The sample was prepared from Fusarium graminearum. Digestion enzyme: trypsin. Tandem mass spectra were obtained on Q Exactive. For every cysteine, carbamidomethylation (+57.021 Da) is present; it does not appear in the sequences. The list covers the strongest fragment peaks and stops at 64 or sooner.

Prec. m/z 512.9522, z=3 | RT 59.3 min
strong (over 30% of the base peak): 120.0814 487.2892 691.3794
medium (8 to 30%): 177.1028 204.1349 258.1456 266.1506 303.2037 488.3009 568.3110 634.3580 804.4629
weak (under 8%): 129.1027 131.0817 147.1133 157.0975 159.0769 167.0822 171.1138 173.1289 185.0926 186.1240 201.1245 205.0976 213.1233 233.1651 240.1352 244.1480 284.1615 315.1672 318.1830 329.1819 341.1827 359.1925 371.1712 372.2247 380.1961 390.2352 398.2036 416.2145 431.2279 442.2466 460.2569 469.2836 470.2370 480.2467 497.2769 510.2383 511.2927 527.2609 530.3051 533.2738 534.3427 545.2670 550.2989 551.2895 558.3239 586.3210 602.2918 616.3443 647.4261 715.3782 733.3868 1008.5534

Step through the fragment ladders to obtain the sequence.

Neutral mass 1535.835 Da (precursor m/z 512.9522, 3+).

Take water plus a proton (19.018) as the start and read the y series from the C-terminus:
y1 147.1133: +128.0955 = K
y2 204.1349: +57.0216 = G
y3 303.2037: +99.0688 = V
y4 390.2352: +87.0315 = S
y5 487.2892: +97.0540 = P
y6 634.3580: +147.0688 = F
y7 691.3794: +57.0214 = G
y8 804.4629: +113.0835 = L/I
y10 1008.5534: +204.0905 = maybe F + G; order not shown
Subtract the last y ion from the whole peptide (MH+): 528.29 = a stretch that the mass alone does not identify

b ladder, starting at 1.007 for a proton, read from the N-terminus:
b2 159.0769: +158.0696 = maybe A + S, or G + T; order not shown
b3 258.1456: +99.0687 = V
b4 329.1819: +71.0363 = A
b5 416.2145: +87.0326 = S
b7 586.3210: +170.1065 = maybe A + V, or G + L/I; order not shown
b8 733.3868: +147.0658 = F

The complement of y 1008.5534 lies 113.08 from b 416.2145: L/I
The complement of y 1008.5534 lies 57.03 from b 586.3210: G

That gives {158.0696}VASLGFLGFPSVGK; these steps do not settle the rest. Read L as L or I.

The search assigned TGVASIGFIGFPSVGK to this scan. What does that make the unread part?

158.0696 Da is TG, whose residues add up to 158.069.
Peptide mass: 1535.835 Da (calculated).

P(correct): 99%
Peak assignments:
120.08,imm. F
487.29,y5
691.38,y7
204.13,y2
303.20,y3
568.31,b7-H2O
634.36,y6
177.10,internal GF-CO
266.15,internal PSV-H2O
804.46,y8
258.15,b3
185.09,internal PS
167.08,internal PS-H2O
390.24,y4
129.10,y1-H2O
159.08,b2
341.18,internal PSVG
715.38,b8-H2O
284.16,internal PSV
244.15,y5^2
329.18,b4
586.32,b7
398.20,b5-H2O
157.10,internal GV
205.10,internal GF
186.12,y2-H2O
431.23,internal FPSV
318.18,internal IGF
1008.55,y10
147.11,y1
173.13,internal SI-CO
131.08,a2
171.11,internal VA
558.32,a7
733.39,b8
416.21,b5
315.17,internal GVAS
240.14,b3-H2O
616.34,y6-H2O
201.12,internal SI
372.22,y4-H2O
511.29,b6-H2O